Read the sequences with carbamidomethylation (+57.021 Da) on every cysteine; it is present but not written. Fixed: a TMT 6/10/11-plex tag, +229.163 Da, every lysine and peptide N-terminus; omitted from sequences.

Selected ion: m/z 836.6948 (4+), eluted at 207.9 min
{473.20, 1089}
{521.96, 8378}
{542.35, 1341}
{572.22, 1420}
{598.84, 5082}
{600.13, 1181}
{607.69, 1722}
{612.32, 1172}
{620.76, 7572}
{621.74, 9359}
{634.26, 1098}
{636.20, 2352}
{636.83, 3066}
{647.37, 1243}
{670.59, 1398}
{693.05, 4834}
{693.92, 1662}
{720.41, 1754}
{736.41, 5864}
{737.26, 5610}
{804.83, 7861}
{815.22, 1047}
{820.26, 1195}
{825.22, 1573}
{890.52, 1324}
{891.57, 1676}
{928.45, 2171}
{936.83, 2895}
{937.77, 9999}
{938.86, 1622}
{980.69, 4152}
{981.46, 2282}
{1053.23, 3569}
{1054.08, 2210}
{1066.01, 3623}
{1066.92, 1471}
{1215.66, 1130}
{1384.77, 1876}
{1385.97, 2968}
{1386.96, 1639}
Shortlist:
1. ETEALLQSIGISPEPPLVPTPMS(ph)PSSK - 0.80
Measured neutral mass: 3342.750 Da
Matched peaks: y6++ or y7-H3PO4++ (473.20), y7++ (521.96), y9++ (620.76), y4 (647.37), y10++ (670.59), b11++ (693.05), y15++ (936.83), y16++ (980.69), y18++ (1066.01), b11 (1384.77)

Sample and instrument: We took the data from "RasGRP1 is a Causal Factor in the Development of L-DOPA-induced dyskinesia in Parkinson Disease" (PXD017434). Biological source: Mus musculus. Sample details: material: striatum; treatment: L-DOPA; extract: phosphopeptide enrichment (Fe-NTA). Peptides were generated by digestion with trypsin. Instrument: Orbitrap Fusion, CID. MS2 resolution: low (0.5 m/z tolerance).